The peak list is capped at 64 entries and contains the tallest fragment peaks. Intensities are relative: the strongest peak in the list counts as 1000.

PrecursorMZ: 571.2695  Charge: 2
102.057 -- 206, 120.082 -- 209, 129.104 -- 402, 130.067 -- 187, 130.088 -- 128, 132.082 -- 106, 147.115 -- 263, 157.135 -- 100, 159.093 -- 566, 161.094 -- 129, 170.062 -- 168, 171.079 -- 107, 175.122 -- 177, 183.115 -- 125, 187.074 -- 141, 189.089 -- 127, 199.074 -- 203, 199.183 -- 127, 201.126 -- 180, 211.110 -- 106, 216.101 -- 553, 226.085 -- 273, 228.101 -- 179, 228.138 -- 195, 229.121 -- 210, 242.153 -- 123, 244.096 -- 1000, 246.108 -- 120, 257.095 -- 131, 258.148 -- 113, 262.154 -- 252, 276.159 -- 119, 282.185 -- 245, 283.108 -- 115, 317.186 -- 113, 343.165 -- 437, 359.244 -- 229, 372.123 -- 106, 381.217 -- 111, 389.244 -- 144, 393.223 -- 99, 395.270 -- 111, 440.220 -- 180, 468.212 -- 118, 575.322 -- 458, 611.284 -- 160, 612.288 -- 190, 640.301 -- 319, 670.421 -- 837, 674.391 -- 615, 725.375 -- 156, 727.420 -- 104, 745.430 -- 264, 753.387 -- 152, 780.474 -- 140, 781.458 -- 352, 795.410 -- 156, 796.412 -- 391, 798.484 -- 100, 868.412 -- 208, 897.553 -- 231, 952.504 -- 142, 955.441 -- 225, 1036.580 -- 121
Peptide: WSDIGSDFSK
Certainty: 0.99
Alternatives: -
Mods: none
Formula: C51H72N12O18
Precursor error: +13.7 ppm
Share of listed intensity explained: 18%
Backbone bonds with an ion: 6 of 9
Precursor neutral mass: 1140.524 Da
Residues whose order the peaks leave open: G5-D7, F8-S9
Peak identities:
147.115	y1+
381.217	y3+
640.301	y6+
753.387	y7+
868.412	y8+
955.441	y9+
129.104	y1-H2O+
130.088	y1-NH3+
120.082	F immonium
159.093	W immonium

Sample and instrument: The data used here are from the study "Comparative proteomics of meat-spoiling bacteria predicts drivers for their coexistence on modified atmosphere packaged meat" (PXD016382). Conditions of this sample: material: bacterial cells; medium: meat simulation medium; time: exponential growth phase. Proteins were cut into peptides with trypsin. The instrument in this experiment was Q Exactive HF-X; ions were fragmented by HCD.